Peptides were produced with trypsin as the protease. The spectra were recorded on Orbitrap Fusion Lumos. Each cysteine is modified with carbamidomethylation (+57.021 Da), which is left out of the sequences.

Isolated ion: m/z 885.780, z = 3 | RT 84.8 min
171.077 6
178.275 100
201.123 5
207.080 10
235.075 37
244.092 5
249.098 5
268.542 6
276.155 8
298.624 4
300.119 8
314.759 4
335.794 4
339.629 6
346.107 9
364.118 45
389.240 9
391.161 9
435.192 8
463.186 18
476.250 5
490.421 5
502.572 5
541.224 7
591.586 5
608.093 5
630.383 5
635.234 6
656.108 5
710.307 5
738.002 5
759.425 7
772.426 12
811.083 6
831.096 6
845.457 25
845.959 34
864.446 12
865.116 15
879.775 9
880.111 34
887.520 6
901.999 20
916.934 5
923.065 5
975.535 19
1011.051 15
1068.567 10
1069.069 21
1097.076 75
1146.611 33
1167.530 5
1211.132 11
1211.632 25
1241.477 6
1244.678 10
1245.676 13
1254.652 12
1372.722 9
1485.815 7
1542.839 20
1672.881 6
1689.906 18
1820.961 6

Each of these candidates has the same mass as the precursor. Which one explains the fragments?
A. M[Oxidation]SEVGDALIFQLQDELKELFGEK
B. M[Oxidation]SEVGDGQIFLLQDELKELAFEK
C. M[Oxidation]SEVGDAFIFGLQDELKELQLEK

Answer: C (M[Oxidation]SEVGDAFIFGLQDELKELQLEK).

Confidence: secure, 99%
Ion assignments:
1097.076: y19++
364.118: b3
235.075: b2
845.959: y14++ iso1
880.111: precursor-NH3+++
1146.611: y20++
1211.632: y21++ iso1
845.457: y14++
1069.069: y18++ iso1
901.999: y15++
1542.839: y13
975.535: y16++
1689.906: y14
463.186: b4
1011.051: y17++
1245.676: y10 iso1
864.446: precursor-CH4SO+++
1254.652: y22++
1211.132: y21++
207.080: a2
1244.678: y10
1068.567: y18++
391.161: internal GDAF
1372.722: y11
389.240: y3
879.775: precursor-H2O+++
346.107: b3-H2O
435.192: a4
276.155: y2
300.119: b3-CH4SO
1485.815: y12
759.425: y6
1672.881: y14-NH3
635.234: b6
171.077: b2-CH4SO
887.520: y7
244.092: internal QD
630.383: y5